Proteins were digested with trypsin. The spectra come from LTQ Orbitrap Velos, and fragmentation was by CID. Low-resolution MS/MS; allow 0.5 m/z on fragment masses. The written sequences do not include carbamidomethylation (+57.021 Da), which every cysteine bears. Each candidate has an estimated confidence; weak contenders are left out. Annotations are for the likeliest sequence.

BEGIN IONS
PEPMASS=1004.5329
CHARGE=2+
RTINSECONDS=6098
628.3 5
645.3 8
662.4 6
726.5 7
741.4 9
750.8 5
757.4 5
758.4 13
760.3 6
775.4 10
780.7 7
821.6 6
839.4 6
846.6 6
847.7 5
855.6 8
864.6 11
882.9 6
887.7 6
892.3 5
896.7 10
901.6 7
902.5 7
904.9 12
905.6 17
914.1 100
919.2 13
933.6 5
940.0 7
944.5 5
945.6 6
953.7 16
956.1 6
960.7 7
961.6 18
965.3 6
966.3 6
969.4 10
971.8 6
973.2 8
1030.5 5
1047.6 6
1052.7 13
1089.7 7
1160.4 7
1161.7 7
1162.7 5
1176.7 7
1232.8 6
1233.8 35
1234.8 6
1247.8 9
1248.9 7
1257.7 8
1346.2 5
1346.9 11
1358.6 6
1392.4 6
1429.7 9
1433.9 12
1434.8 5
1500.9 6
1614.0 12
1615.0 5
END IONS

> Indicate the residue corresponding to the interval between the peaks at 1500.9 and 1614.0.
The residue matching the gap of 113.1 is leucine or isoleucine (L/I), residue mass 113.1.

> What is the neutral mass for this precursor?
2007.051 Da. Working: subtract the proton mass 1.00728 from the m/z, then multiply by 2.

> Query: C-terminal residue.
Tyrosine [Y].

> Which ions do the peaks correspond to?
864.6 y_8; 961.6 y_9; 1089.7 y_10; 1176.7 y_11; 1233.8 y_12; 1346.9 y_13; 662.4 b_6; 775.4 b_7; 1047.6 b_10; 1257.7 b_12; 1429.7 b_14; 1500.9 b_15; 1614.0 b_16; 914.1 b_18(2+); 846.6 y_8-H2O; 944.5 y_9-NH3; 645.3 b_6-NH3; 757.4 b_7-H2O; 758.4 b_7-NH3; 901.6 b_9-H2O; 1030.5 b_10-NH3; 1234.8 y_12+i; 1615.0 b_16+i

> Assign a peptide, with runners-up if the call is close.
NAQNYAIGSKPLTAALNVY - very strong, 99%

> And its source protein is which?
Beta-glucosidase 23 (BGLU23, Q9SR37), residues 376 to 394; it is shared, with other genes numbering 2.

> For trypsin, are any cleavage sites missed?
No, none.

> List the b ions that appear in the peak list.
b6, b7, b10, b12, b14, b15, b16 and b18.